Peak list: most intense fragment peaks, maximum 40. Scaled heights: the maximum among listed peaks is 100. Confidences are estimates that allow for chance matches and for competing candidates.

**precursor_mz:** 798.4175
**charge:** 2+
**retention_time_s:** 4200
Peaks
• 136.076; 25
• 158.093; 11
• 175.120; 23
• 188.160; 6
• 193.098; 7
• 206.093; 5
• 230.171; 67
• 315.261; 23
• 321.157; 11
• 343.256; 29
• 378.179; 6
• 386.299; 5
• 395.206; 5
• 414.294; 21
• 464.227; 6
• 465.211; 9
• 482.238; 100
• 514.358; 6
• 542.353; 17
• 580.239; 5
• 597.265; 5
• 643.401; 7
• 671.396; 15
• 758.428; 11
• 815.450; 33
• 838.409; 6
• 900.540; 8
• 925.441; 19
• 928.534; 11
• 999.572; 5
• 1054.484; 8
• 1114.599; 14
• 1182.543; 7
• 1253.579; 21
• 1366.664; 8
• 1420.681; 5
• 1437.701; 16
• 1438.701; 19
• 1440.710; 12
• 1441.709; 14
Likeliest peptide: (tmt)-LAQESGIADSGYR (99%)
Modified residues: a TMT 6/10/11-plex tag on the N-terminus
Chemical formula: C65[13C]4H111N18[15N]O24
Calculated monoisotopic mass: 1594.8154 Da
Intensity explained: 86%
Protein: Histidine triad (HIT) protein (Dhaf_4293, B8FUM8)
Location: 71-83
Taxon: Desulfitobacterium hafniense
Residues the ladder does not order: G11-Y12
Assignments:
m/z 482.238: y4
m/z 230.171: tag ion
m/z 815.450: b6
m/z 343.256: b1
m/z 136.076: Imm-Y
m/z 175.120: y1
m/z 315.261: a1
m/z 1253.579: y12
m/z 414.294: b2
m/z 925.441: y9
m/z 542.353: b3
m/z 671.396: b4
m/z 1114.599: b9
m/z 321.157: y2-17
m/z 158.093: y1-17
m/z 758.428: b5
m/z 928.534: b7
m/z 465.211: y4-17
m/z 900.540: a7
m/z 1054.484: y10
m/z 1182.543: y11
m/z 643.401: a4
m/z 378.179: y3-17
m/z 838.409: y8
m/z 514.358: a3
m/z 464.227: y4-18
m/z 395.206: y3
m/z 580.239: y5-17
m/z 386.299: a2
m/z 597.265: y5
m/z 999.572: b8

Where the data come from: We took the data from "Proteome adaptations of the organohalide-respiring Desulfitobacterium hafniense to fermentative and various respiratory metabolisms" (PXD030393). The biological source of the sample is Desulfitobacterium hafniense DCB-2. Sample details: strain: DCB-2; material: cells; extract: OFF-Gel peptide fraction; fraction: 01. Cleaved with trypsin. Instrument: Orbitrap Fusion Lumos (fragmentation by HCD).